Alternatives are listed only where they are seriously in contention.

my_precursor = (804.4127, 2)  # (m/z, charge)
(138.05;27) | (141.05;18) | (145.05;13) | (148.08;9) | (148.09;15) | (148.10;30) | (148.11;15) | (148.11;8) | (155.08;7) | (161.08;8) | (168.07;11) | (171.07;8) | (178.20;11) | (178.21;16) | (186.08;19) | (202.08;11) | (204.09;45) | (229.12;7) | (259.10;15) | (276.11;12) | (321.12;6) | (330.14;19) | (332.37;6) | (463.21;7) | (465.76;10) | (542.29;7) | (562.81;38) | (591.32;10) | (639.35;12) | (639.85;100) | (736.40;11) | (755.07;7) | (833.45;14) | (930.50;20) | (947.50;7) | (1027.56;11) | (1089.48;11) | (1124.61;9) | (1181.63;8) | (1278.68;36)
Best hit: NSGAPGPPPPPPPPGKSG
Est. probability: 99%
Modified residues: none
Chemical formula: C72H110N20O22
Calculated mass: 1606.8104 Da
Precursor error: +0.3 ppm
Intensity explained: 51%
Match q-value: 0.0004
Source protein: Formin-like protein (C7BGM9)
Observed mass: 1606.811 Da
Residues whose order the peaks leave open: N1-S2, P13-G18
Peak annotations: y6 (542.29); y7 (639.35); y8 (736.40); y9 (833.45); y10 (930.50); y10++ (465.76); y11 (1027.56); y12 (1124.61); y12++ (562.81); y13 (1181.63); y13++ (591.32); y14 (1278.68); y14++ (639.85); b2 (202.08); b3 (259.10); b4 (330.14); PG internal (155.08)

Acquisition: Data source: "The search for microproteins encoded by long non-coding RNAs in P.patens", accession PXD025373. The sample was taken from Physcomitrium patens. No protease was added before measurement. Note that the data were acquired on Q Exactive HF with HCD fragmentation.